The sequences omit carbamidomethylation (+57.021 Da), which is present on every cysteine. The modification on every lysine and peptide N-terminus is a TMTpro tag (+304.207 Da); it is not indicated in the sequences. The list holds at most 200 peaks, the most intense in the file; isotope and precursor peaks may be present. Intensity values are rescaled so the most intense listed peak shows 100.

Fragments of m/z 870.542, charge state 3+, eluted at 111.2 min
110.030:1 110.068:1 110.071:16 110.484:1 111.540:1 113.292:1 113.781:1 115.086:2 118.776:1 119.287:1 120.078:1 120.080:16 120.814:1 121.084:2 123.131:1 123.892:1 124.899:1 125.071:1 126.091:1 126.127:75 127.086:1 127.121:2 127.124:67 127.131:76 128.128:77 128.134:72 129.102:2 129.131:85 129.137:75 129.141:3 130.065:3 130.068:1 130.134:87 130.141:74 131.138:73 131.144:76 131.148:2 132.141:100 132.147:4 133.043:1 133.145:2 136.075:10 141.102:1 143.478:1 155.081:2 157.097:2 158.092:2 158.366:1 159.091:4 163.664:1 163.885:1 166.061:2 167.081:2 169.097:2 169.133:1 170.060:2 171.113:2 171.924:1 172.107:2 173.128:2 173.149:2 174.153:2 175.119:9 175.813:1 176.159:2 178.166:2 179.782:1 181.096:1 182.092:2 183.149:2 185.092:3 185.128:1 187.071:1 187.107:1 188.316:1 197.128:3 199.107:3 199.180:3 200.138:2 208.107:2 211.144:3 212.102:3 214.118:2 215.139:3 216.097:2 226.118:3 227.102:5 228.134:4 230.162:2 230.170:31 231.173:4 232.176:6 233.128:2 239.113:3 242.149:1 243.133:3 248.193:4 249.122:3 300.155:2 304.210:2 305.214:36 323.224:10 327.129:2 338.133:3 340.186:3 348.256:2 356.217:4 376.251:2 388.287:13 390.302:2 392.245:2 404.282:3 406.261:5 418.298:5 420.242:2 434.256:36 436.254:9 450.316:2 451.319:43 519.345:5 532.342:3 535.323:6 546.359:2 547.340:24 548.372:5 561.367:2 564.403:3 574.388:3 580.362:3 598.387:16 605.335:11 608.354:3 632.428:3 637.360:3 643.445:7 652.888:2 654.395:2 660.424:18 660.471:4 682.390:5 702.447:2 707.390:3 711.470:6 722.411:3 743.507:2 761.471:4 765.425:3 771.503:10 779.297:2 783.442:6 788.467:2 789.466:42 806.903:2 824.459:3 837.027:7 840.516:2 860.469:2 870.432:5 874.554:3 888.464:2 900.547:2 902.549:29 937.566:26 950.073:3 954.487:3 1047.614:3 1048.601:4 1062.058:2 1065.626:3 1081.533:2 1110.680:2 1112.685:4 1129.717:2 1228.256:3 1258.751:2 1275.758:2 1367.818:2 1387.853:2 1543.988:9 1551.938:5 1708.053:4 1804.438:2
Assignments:
120.080 → immonium F
121.084 → immonium F isotope
126.127 → reporter ion
127.121 → reporter ion
127.124 → reporter ion
127.131 → reporter ion
128.128 → reporter ion
128.134 → reporter ion
129.131 → reporter ion
129.137 → reporter ion
129.141 → reporter ion
130.134 → reporter ion
130.141 → reporter ion
131.138 → reporter ion
131.144 → reporter ion
131.148 → reporter ion
132.141 → reporter ion
132.147 → reporter ion
133.145 → reporter ion
183.149 → int. LP-CO
199.107 → int. PE-CO
211.144 → int. LP
215.139 → int. IE-CO
226.118 → int. QP
227.102 → int. PE
243.133 → int. IE
305.214 → tag ion
340.186 → int. ELP
356.217 → int. IIE
406.261 → a1
434.256 → b1
451.319 → y1
519.345 → a2
547.340 → b2
561.367 → int. KQ
598.387 → y2
632.428 → a3
643.445 → int. PLK
660.424 → b3
711.470 → y3
761.471 → a4
771.503 → int. PLKQ
789.466 → b4
837.027 → b9++
840.516 → y4
874.554 → a5
902.549 → b5
937.566 → y5
950.073 → b11++
1047.614 → y6-H2O
1048.601 → y6-NH3
1065.626 → y6
1112.685 → b7
1708.053 → y9
Proposed peptide: EIIELPLKQPELFK
Confidence in the match: very high, 99%
Mods: only the fixed ones; Formula: C105[13C]21H208N20[15N]6O31; Calculated mass: 2608.6025 Da; Intensity explained: 78%; Taxon: Mus musculus; Neutral mass: 2608.604 Da

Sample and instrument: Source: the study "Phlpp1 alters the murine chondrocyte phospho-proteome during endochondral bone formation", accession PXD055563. Organism: Mus musculus. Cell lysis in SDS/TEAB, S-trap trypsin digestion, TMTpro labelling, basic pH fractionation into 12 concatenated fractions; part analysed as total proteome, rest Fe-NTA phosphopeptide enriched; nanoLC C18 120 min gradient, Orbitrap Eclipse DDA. The sample: material: chondrocytes; extract: total protein (unenriched); fraction: 01. Digestion was done with trypsin.